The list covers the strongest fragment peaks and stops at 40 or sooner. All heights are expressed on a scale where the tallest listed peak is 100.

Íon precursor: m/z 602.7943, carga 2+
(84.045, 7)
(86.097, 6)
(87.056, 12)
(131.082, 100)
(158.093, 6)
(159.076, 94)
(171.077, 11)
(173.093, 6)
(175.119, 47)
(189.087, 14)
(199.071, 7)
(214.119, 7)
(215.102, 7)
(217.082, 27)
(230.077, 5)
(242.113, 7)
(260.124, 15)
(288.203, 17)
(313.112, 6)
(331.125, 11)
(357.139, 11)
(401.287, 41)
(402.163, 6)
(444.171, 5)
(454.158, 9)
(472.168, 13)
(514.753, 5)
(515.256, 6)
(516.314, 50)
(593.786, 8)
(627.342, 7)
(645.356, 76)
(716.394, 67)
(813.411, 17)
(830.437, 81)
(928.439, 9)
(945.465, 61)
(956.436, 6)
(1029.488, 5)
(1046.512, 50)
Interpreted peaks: 175.119 (y1+), 288.203 (y2+), 401.287 (y3+), 516.314 (y4+), 645.356 (y5+), 716.394 (y6+), 830.437 (y7+), 945.465 (y8+), 1046.512 (y9+), 159.076 (b2+), 260.124 (b3+), 158.093 (y1-NH3+), 627.342 (y5-H2O+), 813.411 (y7-NH3+), 928.439 (y8-NH3+), 1029.488 (y9-NH3+), 514.753 (y9-H2O++), 242.113 (b3-H2O+), 357.139 (b4-H2O+), 472.168 (b5-NH3+), 131.082 (a2+), 593.786 (precursor-H2O++), 173.093 (int AT), 189.087 (int TD-CO), 199.071 (int TD-H2O), 217.082 (int TD), 230.077 (int DN), 313.112 (int TDN-H2O), 331.125 (int TDN), 402.163 (int ATDN), 84.045 (immonium E-H2O), 86.097 (immonium L/I), 87.056 (immonium N), 515.256 (y9-H2O++ iso1)
Peptide matches:
  SATDNAEDLIR (prob. 0.99)
PTMs: none
Elemental formula: C48H81N15O21
Theoretical neutral mass: 1203.5731 Da
Error: +0.7 ppm
Bonds covered: 9 of 10
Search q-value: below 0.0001
Species: Frankia alni

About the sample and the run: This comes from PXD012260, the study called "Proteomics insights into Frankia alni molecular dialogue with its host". Sample organism: Frankia alni ACN14a. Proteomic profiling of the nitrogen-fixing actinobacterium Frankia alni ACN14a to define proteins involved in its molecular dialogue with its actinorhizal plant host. Recorded for this sample: strain: ACN14a. The proteins were cleaved with trypsin. MS/MS acquired on Q Exactive.